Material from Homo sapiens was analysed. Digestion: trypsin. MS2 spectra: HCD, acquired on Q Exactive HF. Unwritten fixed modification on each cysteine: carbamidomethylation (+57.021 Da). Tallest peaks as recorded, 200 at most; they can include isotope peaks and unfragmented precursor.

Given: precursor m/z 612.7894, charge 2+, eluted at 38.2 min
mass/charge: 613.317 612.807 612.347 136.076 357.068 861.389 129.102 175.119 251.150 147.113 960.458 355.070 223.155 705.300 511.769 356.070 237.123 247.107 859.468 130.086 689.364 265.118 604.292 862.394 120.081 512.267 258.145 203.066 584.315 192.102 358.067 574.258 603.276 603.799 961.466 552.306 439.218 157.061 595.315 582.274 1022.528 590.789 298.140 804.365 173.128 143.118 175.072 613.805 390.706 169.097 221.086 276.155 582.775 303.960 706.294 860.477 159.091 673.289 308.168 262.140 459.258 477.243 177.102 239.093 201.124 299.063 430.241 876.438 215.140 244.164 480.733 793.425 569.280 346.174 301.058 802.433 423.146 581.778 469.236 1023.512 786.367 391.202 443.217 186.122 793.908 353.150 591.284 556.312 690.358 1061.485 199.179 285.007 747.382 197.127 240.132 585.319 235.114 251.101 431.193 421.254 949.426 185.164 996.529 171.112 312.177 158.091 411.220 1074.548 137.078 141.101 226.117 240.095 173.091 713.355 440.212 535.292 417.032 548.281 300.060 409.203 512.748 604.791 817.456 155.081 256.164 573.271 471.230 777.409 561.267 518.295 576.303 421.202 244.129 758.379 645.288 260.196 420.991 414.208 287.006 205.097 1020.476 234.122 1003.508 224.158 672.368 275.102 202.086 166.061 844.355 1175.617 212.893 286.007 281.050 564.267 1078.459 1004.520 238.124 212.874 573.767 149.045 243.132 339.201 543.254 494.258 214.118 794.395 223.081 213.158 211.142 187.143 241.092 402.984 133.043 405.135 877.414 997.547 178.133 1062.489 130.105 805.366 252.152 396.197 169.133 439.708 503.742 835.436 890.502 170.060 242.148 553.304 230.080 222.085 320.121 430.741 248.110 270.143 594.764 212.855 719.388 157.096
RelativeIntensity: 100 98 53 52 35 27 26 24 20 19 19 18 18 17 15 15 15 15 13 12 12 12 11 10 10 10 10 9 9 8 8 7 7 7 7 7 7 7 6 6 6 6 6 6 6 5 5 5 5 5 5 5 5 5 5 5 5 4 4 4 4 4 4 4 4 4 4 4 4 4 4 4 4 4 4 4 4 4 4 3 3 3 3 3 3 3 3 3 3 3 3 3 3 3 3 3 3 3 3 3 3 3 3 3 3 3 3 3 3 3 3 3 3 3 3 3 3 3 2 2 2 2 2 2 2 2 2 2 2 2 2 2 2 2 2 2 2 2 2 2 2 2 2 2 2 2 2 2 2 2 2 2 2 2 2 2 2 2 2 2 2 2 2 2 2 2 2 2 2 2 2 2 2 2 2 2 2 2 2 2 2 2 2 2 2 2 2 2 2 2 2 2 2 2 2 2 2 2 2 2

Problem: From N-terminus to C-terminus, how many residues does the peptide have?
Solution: 10 residues long.

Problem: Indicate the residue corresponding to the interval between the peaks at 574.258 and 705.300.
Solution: The distance between the peaks is 131.042, which fits the residue mass of methionine (M), 131.040.

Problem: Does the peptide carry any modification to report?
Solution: The answer is no.

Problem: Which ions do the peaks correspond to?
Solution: 175.119 [y(1) +R]; 312.177 [y(2) +H]; 443.217 [y(3) +M]; 574.258 [y(4) +M]; 705.300 [y(5) +M]; 353.150 [y(5)^2]; 804.365 [y(6) +V]; 861.389 [y(7) +G]; 431.193 [y(7)^2]; 960.458 [y(8) +V]; 480.733 [y(8)^2]; 265.118 [b(2) +YT]; 421.202 [b(4) +VG]; 158.091 [y(1)-NH3]; 844.355 [y(7)-NH3]; 247.107 [b(2)-H2O]; 346.174 [b(3)-H2O]; 237.123 [a(2)]; 240.132 [internal TVG-H2O]; 256.164 [internal VGV]; 258.145 [internal TVG]; 136.076 [Y immonium]; 137.078 [Y immonium+i]; 238.124 [a(2)+i]; 248.110 [b(2)-H2O+i]; 805.366 [y(6)+i]; 862.394 [y(7)+i]; 961.466 [y(8)+i]

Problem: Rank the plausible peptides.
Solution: YTVGVMMMHR
Certainty: confident, 99%

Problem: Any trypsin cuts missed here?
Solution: The peptide contains none.

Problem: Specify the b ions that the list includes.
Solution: b2 and b4.